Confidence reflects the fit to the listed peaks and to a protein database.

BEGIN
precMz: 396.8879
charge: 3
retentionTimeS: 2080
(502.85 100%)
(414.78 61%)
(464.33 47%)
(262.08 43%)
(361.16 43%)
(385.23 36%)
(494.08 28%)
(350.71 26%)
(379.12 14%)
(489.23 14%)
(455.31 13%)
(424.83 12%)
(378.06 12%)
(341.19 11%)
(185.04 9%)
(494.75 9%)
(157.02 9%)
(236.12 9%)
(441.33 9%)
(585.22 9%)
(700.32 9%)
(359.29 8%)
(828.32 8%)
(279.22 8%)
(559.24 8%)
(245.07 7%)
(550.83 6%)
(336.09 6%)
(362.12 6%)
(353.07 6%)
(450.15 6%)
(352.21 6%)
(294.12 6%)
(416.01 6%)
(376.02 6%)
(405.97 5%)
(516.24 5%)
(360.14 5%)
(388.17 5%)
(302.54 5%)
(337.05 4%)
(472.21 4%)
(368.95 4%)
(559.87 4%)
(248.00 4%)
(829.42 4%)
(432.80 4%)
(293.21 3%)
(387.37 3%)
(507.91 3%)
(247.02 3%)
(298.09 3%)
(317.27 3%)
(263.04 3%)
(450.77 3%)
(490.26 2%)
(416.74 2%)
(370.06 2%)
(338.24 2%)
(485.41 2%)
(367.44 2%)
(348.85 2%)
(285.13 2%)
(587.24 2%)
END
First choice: ALRPFDQVSR
Estimated probability: 0.99
PTMs: none
Molecular formula: C52H85N17O15
Monoisotopic mass: 1187.6411 Da
Error: +0.6 ppm
Intensity explained: 63%
Order not fixed by the main ion series: P4-F5
Peak labels: 157.02 y1-H2O or a2, 185.04 b2, 262.08 y2, 293.21 b5++, 341.19 b3, 350.71 b6++, 361.16 y3, 362.12 y3 M+1, 414.78 b7++, 424.83 y7++, 455.31 b8-H2O++, 464.33 b8++, 472.21 y4-NH3, 489.23 y4, 490.26 y4 M+1, 502.85 y8++, 507.91 b9++, 559.24 y9++, 585.22 b5, 587.24 y5-NH3, 700.32 b6, 828.32 b7, 829.42 b7 M+1

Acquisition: Protease for the digest: trypsin. Mass spectrometer: LTQ Orbitrap Velos. Fragmentation method: CID. Fragments were measured at unit resolution, so match them within 0.5 m/z.